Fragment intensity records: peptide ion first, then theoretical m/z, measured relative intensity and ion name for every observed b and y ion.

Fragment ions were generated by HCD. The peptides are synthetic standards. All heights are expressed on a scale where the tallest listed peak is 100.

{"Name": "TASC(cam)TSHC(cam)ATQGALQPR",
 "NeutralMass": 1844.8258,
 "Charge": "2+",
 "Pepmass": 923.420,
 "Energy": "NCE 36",
 "ms2": [[173.092, 16, "b2+"], [175.119, 5, "y1+"], [260.124, 4, "b3+"], [272.172, 47, "y2+"], [400.230, 20, "y3+"], [513.314, 6, "y4+"], [619.807, 18, "y11++"], [641.373, 32, "y6+"], [663.323, 6, "y12++"], [769.432, 17, "y7+"], [793.862, 8, "y14++"], [837.378, 7, "y15++"], [870.479, 40, "y8+"], [905.324, 19, "b8+"], [941.516, 60, "y9+"], [976.361, 7, "b9+"], [1101.547, 100, "y10+"], [1238.606, 32, "y11+"], [1325.638, 26, "y12+"], [1426.686, 5, "y13+"]]}

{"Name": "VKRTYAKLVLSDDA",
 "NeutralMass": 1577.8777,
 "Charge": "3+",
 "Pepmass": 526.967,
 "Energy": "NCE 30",
 "ms2": [[205.082, 42, "y2+"], [320.109, 5, "y3+"], [360.214, 1, "b6++"], [384.272, 2, "b3+"], [407.141, 3, "y4+"], [424.261, 9, "b7++"], [480.803, 25, "b8++"], [520.225, 2, "y5+"], [530.337, 47, "b9++"], [586.879, 54, "b10++"], [630.395, 22, "b11++"], [648.383, 3, "b5+"], [687.909, 66, "b12++"], [719.420, 6, "b6+"], [740.412, 3, "y13++"], [745.422, 100, "b13++"], [847.515, 5, "b7+"], [960.599, 8, "b8+"], [1059.667, 5, "b9+"]]}

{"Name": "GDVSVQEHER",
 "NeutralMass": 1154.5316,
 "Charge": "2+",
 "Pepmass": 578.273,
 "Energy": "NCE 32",
 "ms2": [[173.056, 11, "b2+"], [175.119, 15, "y1+"], [272.124, 23, "b3+"], [304.162, 13, "y2+"], [349.664, 7, "y5++"], [359.156, 20, "b4+"], [399.199, 16, "y6++"], [441.220, 34, "y3+"], [442.715, 47, "y7++"], [492.249, 28, "y8++"], [549.762, 7, "y9++"], [570.263, 43, "y4+"], [698.322, 100, "y5+"], [797.390, 52, "y6+"], [884.422, 96, "y7+"], [983.490, 7, "y8+"]]}

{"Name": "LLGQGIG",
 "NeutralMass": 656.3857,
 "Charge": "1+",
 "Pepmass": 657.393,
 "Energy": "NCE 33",
 "ms2": [[189.123, 11, "y2+"], [227.175, 100, "b2+"], [246.145, 15, "y3+"], [284.197, 50, "b3+"], [374.203, 14, "y4+"], [412.255, 18, "b4+"], [431.225, 13, "y5+"], [469.277, 49, "b5+"], [544.309, 4, "y6+"], [582.361, 7, "b6+"]]}

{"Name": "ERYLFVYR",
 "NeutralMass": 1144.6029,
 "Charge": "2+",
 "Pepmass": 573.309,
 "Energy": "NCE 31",
 "ms2": [[175.119, 44, "y1+"], [286.151, 13, "b2+"], [338.182, 10, "y2+"], [437.251, 12, "y3+"], [449.214, 2, "b3+"], [508.787, 100, "y7++"], [562.298, 6, "b4+"], [584.319, 32, "y4+"], [697.403, 17, "y5+"], [709.367, 17, "b5+"], [808.435, 31, "b6+"], [860.466, 42, "y6+"], [971.499, 21, "b7+"]]}

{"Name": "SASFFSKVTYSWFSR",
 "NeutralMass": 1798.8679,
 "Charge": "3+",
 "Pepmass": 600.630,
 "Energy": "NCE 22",
 "ms2": [[159.076, 35, "b2+"], [175.119, 5, "y1+"], [246.108, 14, "b3+"], [262.151, 4, "y2+"], [298.153, 3, "y4++"], [341.669, 7, "y5++"], [378.190, 2, "b7++"], [393.177, 2, "b4+"], [409.219, 22, "y3+"], [423.201, 6, "y6++"], [473.725, 3, "y7++"], [478.248, 6, "b9++"], [540.245, 2, "b5+"], [559.779, 3, "b10++"], [587.306, 4, "y9++"], [595.299, 52, "y4+"], [603.295, 3, "b11++"], [627.277, 1, "b6+"], [630.822, 20, "y10++"], [682.331, 29, "y5+"], [704.356, 59, "y11++"], [755.372, 3, "b7+"], [777.891, 30, "y12++"], [821.407, 100, "y13++"], [845.394, 16, "y6+"], [854.441, 6, "b8+"], [856.925, 2, "y14++"], [946.442, 9, "y7+"], [955.488, 7, "b9+"], [1045.510, 4, "y8+"], [1118.552, 2, "b10+"], [1205.584, 2, "b11+"]]}

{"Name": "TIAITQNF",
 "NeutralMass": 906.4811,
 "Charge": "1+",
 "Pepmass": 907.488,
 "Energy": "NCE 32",
 "ms2": [[166.086, 8, "y1+"], [215.139, 46, "b2+"], [280.129, 24, "y2+"], [286.176, 100, "b3+"], [399.260, 17, "b4+"], [408.188, 5, "y3+"], [500.308, 9, "b5+"], [509.235, 6, "y4+"]]}